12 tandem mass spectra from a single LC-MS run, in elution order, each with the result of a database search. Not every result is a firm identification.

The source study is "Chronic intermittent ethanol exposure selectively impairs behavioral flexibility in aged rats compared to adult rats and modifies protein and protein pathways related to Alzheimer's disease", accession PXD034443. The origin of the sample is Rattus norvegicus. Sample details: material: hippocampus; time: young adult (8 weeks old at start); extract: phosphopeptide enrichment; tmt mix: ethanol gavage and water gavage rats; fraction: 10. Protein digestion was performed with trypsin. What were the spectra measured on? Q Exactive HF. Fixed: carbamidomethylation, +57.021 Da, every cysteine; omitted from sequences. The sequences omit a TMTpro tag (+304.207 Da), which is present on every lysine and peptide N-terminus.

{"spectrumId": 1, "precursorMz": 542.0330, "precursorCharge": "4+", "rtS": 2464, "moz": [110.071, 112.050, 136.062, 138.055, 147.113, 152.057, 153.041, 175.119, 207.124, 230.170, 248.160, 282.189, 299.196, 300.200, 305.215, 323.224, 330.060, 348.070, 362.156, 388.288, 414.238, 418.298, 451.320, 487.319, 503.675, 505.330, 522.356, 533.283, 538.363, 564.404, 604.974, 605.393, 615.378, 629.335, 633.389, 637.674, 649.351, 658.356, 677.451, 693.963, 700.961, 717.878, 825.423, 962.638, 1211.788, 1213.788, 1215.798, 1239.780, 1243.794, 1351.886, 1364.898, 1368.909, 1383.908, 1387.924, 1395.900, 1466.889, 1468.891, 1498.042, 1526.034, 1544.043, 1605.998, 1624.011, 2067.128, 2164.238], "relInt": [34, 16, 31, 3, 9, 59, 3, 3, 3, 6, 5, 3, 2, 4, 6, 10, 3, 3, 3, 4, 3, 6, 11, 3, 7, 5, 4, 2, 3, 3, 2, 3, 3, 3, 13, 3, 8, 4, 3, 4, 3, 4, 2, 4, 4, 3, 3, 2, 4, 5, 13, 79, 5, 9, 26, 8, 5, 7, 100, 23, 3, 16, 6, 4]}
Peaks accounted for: imm. H (110.071), intact tag (305.215), b5 2+ (414.238), b1 (418.298), y1 (451.320), b2-H2O (487.319), b2 (505.330), a3 (605.393), b3-H2O (615.378), b3 (633.389), y11-H3PO4 2+ (649.351), y12-H3PO4 2+ (717.878), y14-H3PO4 2+ (825.423)
Suggested sequence: ISQHGGSSTSLS(ph)STK - 30% / ISQHGGSSTSLSS(ph)TK - 20% / ISQHGGSSTSLSST(ph)K - 15% / ISQHGGSSTS(ph)LSSTK - 10%
The site of the modification is ambiguous.

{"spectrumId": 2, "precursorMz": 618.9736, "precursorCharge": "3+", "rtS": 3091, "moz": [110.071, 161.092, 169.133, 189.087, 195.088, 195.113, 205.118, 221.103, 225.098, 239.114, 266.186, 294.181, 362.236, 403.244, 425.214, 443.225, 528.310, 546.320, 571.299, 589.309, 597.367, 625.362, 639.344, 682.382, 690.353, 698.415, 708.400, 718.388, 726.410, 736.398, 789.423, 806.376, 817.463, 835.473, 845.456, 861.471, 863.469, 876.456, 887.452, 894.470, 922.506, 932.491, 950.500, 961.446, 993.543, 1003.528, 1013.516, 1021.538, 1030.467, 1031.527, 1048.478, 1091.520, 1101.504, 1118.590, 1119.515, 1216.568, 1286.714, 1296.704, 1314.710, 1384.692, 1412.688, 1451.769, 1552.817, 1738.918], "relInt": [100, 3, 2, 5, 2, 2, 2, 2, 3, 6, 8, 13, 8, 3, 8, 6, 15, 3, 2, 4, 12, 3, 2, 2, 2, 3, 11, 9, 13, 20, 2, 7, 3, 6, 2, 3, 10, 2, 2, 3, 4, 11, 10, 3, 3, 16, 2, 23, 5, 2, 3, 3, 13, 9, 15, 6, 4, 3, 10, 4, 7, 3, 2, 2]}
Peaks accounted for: imm. H (110.071), internal TS-CO (161.092), internal TS (189.087), internal PP (195.113), y2 (205.118), internal TH-H2O (221.103), internal HS (225.098), internal TH (239.114), internal PPV (294.181), b1 (362.236), y4-H2O (425.214), y4 (443.225), b3-H3PO4 (528.310), b4-H3PO4 (625.362), y6 (639.344), y7-H2O (718.388), b5-H3PO4 (726.410), y7 (736.398), y8-H2O (789.423), b5-H2O (806.376), b6-H3PO4 (863.469), y9-H2O (876.456), y9 (894.470), b7-H3PO4 (950.500), b6 (961.446), y10-H2O (1013.516), b8-H3PO4 (1021.538), b7-H2O (1030.467), y10 (1031.527), b7 (1048.478), a8 (1091.520), b8-H2O (1101.504), b9-H3PO4 (1118.590), b8 (1119.515), b9 (1216.568), b11-H3PO4 (1314.710), a11 (1384.692), b11 (1412.688), b12-H3PO4 (1451.769), b13-H3PO4 (1552.817)
Suggested sequence: GPS(ph)PTHSAPPVHTSV - 95%

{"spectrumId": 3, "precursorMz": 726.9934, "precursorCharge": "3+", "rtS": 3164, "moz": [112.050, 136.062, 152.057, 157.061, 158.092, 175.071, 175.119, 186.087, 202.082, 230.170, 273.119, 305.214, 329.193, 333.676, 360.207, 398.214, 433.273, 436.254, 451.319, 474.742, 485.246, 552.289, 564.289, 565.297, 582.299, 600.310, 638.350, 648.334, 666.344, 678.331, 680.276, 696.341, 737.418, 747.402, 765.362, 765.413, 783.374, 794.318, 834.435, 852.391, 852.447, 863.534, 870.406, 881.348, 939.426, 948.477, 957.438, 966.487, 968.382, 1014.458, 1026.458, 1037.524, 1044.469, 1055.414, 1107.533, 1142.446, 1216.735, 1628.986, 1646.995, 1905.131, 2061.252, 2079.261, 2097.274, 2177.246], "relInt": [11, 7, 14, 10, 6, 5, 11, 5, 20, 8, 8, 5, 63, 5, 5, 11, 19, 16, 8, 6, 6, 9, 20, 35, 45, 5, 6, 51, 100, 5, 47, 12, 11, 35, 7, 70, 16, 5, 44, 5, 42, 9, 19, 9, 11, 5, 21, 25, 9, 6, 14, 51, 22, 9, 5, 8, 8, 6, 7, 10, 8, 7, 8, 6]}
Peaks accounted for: internal SS-H2O (157.061), y1-NH3 (158.092), internal SS (175.071), y1 (175.119), internal NA (186.087), internal SN (202.082), internal SNA (273.119), intact tag (305.214), y3 (329.193), y4-H3PO4 (398.214), b1 (436.254), y5-H3PO4 (485.246), b2 (565.297), y6-H3PO4 (582.299), a3 (638.350), b3-H2O (648.334), b3 (666.344), y6 (680.276), y7-H3PO4 (696.341), a4 (737.418), b4-H2O (747.402), b4 (765.413), y8-H3PO4 (783.374), y7 (794.318), b5-H2O (834.435), b5 (852.447), y9-H3PO4 (870.406), y8 (881.348), b6-H2O (948.477), y10-H3PO4 (957.438), b6 (966.487), y9 (968.382), b7 (1037.524), y11-H3PO4 (1044.469), y10 (1055.414), b8-NH3 (1107.533), y11 (1142.446)
Suggested sequence: METVSNASSSSNPSS(ph)PGR - 98%

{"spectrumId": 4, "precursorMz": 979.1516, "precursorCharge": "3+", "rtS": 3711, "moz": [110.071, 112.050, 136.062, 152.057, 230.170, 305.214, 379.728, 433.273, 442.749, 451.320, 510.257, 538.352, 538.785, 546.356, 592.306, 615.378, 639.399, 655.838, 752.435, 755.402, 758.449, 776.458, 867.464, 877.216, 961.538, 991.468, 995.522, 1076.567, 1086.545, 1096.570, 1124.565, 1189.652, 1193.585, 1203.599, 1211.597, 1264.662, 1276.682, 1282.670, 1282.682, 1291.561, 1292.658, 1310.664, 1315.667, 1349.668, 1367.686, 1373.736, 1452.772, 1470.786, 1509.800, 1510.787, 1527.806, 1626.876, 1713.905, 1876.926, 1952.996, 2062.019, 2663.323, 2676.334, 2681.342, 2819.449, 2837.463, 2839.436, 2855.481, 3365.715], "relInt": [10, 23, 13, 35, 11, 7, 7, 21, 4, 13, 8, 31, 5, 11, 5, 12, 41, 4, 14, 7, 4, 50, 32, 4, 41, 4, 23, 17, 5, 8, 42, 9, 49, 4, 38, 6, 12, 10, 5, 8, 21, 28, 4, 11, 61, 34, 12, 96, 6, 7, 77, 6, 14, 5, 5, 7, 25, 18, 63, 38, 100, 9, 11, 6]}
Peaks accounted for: imm. H (110.071), intact tag (305.214), y4-H2O 2+ (379.728), b1 (433.273), y1 (451.320), internal PPSLD (510.257), y2 (538.352), y7 2+ (538.785), b2 (546.356), b3-H3PO4 (615.378), y3 (639.399), b9-H3PO4 2+ (655.838), b4-H3PO4 (752.435), y12-H2O 2+ (755.402), y4-H2O (758.449), y4 (776.458), b5-H3PO4 (867.464), y6 (961.538), b6-H3PO4 (995.522), y7 (1076.567), b7-H3PO4 (1124.565), y8 (1189.652), b8-H3PO4 (1211.597), y9 (1276.682), b8-H2O (1291.561), b9-H3PO4 (1310.664), b10-H3PO4 (1367.686), y10 (1373.736), y11-H2O (1452.772), y11 (1470.786), y12-H2O (1509.800), y12-NH3 (1510.787), y12 (1527.806), y13 (1626.876), y14 (1713.905), b15-H3PO4 (1876.926), y16-H2O (1952.996), b17-H3PO4 (2062.019)
Suggested sequence: QLS(ph)HDQESVGPPSLDGQHTSK - 99%

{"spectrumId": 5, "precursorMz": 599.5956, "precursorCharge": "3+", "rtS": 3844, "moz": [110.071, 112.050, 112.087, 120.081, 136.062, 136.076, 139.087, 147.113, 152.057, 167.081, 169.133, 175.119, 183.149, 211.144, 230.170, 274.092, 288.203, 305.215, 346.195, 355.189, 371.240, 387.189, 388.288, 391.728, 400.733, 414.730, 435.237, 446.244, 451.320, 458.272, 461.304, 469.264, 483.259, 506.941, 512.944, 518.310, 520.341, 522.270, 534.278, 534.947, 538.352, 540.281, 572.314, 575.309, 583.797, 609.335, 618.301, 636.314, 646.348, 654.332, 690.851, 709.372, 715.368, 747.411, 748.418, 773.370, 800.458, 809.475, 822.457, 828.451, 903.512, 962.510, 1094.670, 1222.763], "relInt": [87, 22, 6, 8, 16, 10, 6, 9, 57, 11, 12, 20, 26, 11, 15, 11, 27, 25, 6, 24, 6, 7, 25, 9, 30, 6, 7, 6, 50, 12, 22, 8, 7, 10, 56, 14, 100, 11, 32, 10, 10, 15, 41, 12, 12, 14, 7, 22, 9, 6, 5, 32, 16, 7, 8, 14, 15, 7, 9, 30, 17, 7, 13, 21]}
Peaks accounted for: imm. H (110.071), imm. R-NH3 (112.087), y1 (175.119), intact tag (305.215), y6-CH4SO 2+ (355.189), y3-CH4SO (371.240), y6 2+ (387.189), y3 (435.237), y4-CH4SO (458.272), y4 (522.270), y5-CH4SO (572.314), b4-H3PO4 (575.309), y5-H2O (618.301), y5 (636.314), b5-H3PO4 (646.348), y6-CH4SO (709.372), y6 (773.370), y7-CH4SO (822.457)
Suggested sequence: GGSS(ph)AS(ph)LHNSLM(ox)R - 60% / GGS(ph)SAS(ph)LHNSLM(ox)R - 35%
The site of the modification is ambiguous.

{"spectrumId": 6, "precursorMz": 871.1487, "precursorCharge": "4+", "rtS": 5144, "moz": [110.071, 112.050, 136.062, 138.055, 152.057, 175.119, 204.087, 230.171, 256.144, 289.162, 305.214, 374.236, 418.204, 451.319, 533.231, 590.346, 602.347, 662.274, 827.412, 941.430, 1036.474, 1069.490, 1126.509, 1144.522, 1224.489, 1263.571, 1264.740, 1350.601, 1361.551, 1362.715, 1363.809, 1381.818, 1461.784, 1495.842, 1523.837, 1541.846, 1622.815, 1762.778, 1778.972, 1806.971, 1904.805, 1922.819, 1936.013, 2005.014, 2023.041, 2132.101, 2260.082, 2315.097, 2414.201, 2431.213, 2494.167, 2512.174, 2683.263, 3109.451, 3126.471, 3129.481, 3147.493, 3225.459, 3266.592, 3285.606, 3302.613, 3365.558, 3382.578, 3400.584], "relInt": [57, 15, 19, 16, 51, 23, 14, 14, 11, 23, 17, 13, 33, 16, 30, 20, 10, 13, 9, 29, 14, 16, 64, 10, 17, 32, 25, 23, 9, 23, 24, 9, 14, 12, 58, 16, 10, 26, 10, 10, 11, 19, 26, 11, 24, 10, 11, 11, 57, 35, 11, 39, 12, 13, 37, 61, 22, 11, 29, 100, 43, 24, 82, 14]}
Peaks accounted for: imm. H (110.071), y1 (175.119), y2 (289.162), intact tag (305.214), y3 (418.204), y4 (533.231), b3-H3PO4 (602.347), y5 (662.274), y8-H3PO4 (941.430), y9-H3PO4 (1069.490), y10-H3PO4 (1126.509), y10 (1224.489), y11-H3PO4 (1263.571), b6-H3PO4 (1264.740), y12-H3PO4 (1350.601), y11 (1361.551), b6 (1362.715), b7-H3PO4 (1363.809), b7 (1461.784), b8-H3PO4 (1523.837), y15-H3PO4 (1762.778), b10-H3PO4 (1806.971), y16-H3PO4 (1922.819), b11-H3PO4 (1936.013), b12-H3PO4 (2023.041), b14 (2315.097), b16-H3PO4 (2512.174)
Suggested sequence: S(ph)IDKTEVCPWESHGQS(ph)PLEDENR - 99%

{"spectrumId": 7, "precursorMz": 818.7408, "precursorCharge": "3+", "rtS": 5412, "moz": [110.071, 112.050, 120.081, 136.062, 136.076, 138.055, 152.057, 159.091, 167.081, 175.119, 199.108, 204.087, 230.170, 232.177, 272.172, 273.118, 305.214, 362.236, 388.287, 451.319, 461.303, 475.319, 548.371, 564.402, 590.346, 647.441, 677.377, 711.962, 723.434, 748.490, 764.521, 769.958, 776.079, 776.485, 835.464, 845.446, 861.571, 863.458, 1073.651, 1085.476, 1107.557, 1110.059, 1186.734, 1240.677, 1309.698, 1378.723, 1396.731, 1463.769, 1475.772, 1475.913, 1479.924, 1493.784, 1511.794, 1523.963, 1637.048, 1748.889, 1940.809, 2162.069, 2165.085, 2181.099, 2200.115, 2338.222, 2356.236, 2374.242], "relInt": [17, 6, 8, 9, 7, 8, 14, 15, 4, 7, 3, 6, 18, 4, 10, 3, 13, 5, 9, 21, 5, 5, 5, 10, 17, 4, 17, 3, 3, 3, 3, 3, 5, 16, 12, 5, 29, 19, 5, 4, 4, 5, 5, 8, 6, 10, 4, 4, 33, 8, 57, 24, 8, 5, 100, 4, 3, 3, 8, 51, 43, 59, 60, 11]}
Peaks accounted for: imm. F (120.081), imm. W (159.091), y1 (175.119), y2 (272.172), intact tag (305.214), b1 (362.236), b2 (475.319), b3 (590.346), b4 (677.377), a5 (835.464), b5-H2O (845.446), b5 (863.458), y7 (1240.677), y8-H3PO4 (1309.698), y9-H3PO4 (1396.731), y10-H3PO4 (1493.784)
Suggested sequence: GLDSWPSS(ph)FCTQKPR - 80% / GLDSWPS(ph)SFCTQKPR - 15%
The site of the modification is ambiguous.

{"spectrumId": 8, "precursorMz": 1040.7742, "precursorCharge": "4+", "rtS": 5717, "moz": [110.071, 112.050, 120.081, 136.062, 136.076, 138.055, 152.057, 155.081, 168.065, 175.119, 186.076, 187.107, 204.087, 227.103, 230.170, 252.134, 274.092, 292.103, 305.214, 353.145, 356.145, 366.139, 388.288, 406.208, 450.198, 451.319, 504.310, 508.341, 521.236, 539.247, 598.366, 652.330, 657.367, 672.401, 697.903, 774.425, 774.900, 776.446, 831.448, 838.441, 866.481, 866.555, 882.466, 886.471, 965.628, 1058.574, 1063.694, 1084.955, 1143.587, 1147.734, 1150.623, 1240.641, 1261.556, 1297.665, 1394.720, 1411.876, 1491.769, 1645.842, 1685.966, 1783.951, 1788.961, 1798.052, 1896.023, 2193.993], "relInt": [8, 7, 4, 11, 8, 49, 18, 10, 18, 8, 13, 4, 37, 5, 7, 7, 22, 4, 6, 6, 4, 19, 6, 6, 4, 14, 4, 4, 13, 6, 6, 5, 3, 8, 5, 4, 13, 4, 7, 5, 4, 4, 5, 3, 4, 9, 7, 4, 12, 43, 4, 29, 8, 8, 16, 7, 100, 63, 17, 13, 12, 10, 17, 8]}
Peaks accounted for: internal PG (155.081), y1 (175.119), internal PGP (252.134), intact tag (305.214), internal PGPPG (406.208), internal PPAASD (539.247), y8 (774.425), y18 2+ (774.900), y9 (831.448), b2 (866.555), b3 (965.628), y13 (1143.587), b5-H3PO4 (1147.734), y14 (1240.641), y15 (1297.665), y16 (1394.720), y17 (1491.769), y19 (1645.842), b11-H3PO4 (1685.966), b11 (1783.951)
Suggested sequence: EKVVT(ph)PPAASDIPADS(ph)PAPGPPGPPGSAGPPGPPGPR - 80% / EKVVTPPAAS(ph)DIPADS(ph)PAPGPPGPPGSAGPPGPPGPR - 5%
The site of the modification is ambiguous.

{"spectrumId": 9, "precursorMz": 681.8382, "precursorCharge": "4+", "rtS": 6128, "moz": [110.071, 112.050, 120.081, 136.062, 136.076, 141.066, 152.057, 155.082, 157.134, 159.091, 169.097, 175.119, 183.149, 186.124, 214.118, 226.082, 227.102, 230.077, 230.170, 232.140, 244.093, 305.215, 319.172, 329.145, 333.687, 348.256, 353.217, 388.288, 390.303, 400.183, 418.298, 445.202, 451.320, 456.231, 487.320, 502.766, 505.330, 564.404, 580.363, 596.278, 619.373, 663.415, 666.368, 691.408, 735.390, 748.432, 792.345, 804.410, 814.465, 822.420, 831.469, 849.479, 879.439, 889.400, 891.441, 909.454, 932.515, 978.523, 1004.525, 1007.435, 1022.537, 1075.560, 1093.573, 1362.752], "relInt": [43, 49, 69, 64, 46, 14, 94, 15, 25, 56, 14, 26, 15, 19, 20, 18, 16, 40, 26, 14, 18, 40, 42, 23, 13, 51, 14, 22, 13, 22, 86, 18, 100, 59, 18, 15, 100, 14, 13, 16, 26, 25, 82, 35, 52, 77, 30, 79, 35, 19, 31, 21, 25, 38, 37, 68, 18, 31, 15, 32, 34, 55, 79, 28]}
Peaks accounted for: imm. H (110.071), imm. W (159.091), y1 (175.119), internal NV-CO (186.124), internal NV (214.118), internal EN-H2O (226.082), internal DN (230.077), y2 (232.140), internal EN (244.093), intact tag (305.215), y3 (319.172), internal DNV (329.145), y6 2+ (333.687), a1 (390.303), internal DNVA (400.183), b1 (418.298), y4 (456.231), b2-H2O (487.320), b2 (505.330), y11 2+ (596.278), a3 (663.415), y6 (666.368), b3 (691.408), y7-H3PO4 (735.390), b4 (748.432), y8-H3PO4 (822.420), b5-H2O (831.469), b5 (849.479), y9-H3PO4 (909.454), b6 (978.523), y9 (1007.435), y10-H3PO4 (1022.537), y11-H3PO4 (1093.573)
Suggested sequence: LSWGTENLDNVALSSS(ph)PIHSGR - 98%

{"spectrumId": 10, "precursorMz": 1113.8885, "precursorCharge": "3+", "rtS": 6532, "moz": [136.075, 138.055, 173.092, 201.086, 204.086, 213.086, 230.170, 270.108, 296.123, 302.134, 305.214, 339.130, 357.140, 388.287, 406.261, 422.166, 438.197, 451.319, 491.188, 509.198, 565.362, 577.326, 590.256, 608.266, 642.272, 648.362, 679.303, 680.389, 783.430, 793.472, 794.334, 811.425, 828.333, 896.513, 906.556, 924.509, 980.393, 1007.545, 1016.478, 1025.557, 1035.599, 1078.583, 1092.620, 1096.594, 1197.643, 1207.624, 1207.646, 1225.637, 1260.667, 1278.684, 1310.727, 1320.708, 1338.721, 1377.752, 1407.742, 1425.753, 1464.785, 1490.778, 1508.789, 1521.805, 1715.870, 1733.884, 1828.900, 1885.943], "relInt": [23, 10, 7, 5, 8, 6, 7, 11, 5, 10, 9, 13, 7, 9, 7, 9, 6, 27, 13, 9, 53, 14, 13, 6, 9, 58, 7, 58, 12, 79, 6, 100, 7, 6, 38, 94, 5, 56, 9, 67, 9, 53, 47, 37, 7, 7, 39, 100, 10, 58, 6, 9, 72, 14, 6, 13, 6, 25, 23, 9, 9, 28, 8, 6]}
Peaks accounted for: imm. Y (136.075), internal TA (173.092), internal AE (201.086), internal PD (213.086), internal PDG (270.108), internal TAE (302.134), intact tag (305.214), internal PDGS (357.140), b1 (406.261), y1 (451.319), y2 (565.362), b3 (577.326), b4 (648.362), y3 (680.389), a5 (783.430), y4 (793.472), b5 (811.425), a6 (896.513), y5 (906.556), b6 (924.509), b7-H2O (1007.545), b7 (1025.557), y6 (1035.599), b8-H2O (1078.583), y7 (1092.620), b8 (1096.594), a9 (1197.643), b9-H2O (1207.624), y8 (1207.646), b9 (1225.637), y9-H2O (1260.667), y9 (1278.684), a10 (1310.727), b10-H2O (1320.708), b10 (1338.721), y10 (1377.752), b11-H2O (1407.742), b11 (1425.753), y11 (1464.785), b12-H3PO4 (1508.789), y12 (1521.805), y14-H2O (1715.870), y14 (1733.884)
Suggested sequence: TGNAYLTAELST(ph)PDGSVADGEILDNK - 95%

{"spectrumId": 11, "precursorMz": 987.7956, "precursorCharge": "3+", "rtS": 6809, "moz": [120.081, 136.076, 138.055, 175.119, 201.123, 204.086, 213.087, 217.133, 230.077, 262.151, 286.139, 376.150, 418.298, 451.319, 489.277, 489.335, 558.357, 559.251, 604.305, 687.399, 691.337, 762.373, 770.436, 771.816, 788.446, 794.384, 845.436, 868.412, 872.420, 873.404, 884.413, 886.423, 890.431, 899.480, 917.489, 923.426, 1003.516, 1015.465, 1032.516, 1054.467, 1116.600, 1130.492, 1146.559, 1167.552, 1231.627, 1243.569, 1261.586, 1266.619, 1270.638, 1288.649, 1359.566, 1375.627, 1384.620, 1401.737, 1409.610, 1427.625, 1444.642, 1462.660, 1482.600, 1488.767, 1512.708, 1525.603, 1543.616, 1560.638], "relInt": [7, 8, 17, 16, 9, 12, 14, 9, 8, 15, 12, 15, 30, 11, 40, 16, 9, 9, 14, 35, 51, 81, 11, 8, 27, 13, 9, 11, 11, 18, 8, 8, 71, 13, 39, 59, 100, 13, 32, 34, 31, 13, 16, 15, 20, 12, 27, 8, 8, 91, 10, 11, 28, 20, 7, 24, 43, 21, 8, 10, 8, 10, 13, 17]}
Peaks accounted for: y1 (175.119), internal SL (201.123), internal DN (230.077), y2 (262.151), internal LGD (286.139), b1 (418.298), y4 (489.277), b2 (489.335), b3-H3PO4 (558.357), y5 (604.305), b4-H3PO4 (687.399), y6 (691.337), y7 (762.373), b5-H3PO4 (788.446), b5-H2O (868.412), y8-H2O (872.420), y8-NH3 (873.404), b5 (886.423), y8 (890.431), b6-H3PO4 (917.489), y9 (1003.516), b6 (1015.465), b7-H3PO4 (1032.516), y10 (1116.600), b7 (1130.492), b8-H3PO4 (1146.559), y11 (1231.627), b9-H3PO4 (1261.586), y12-H2O (1270.638), y12 (1288.649), b9 (1359.566), b10-H3PO4 (1375.627), y13 (1401.737), b11-H3PO4 (1462.660), y14 (1488.767), b11-NH3 (1543.616), b11 (1560.638)
Suggested sequence: LAS(ph)ETEDNDNSLGDILQASDNLSR - 99%

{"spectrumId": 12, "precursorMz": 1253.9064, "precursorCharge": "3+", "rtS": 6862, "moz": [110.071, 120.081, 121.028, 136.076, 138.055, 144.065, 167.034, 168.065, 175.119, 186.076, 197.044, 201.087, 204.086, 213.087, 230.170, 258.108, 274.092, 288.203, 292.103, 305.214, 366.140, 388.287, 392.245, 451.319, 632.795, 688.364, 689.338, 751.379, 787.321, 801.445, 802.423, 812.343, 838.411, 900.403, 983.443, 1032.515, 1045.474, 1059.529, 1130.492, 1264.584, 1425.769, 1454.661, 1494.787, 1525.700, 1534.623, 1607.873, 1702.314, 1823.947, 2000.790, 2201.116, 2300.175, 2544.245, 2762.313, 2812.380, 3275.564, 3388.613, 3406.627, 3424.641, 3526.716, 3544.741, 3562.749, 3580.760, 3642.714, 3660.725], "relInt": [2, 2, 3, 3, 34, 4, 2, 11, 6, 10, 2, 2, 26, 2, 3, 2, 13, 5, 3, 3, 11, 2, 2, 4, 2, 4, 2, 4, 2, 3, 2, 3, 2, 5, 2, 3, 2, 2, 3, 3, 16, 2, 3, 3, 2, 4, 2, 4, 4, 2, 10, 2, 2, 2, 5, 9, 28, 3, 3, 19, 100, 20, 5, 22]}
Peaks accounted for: imm. F (120.081), y1 (175.119), y2 (288.203), intact tag (305.214), b1 (392.245), y6 (688.364), b4 (751.379), y7 (801.445), b5 (838.411), y9 (1059.529), b9-H3PO4 (1264.584), y12 (1425.769), y13-H3PO4 (1494.787), y14-H3PO4 (1607.873), y16-H3PO4 (1823.947), y19-H3PO4 (2201.116), y20-H3PO4 (2300.175), y22-H3PO4 (2544.245)
Suggested sequence: STEESLS(ph)EDVFTESELS(ph)PIREELPSSELR - 95%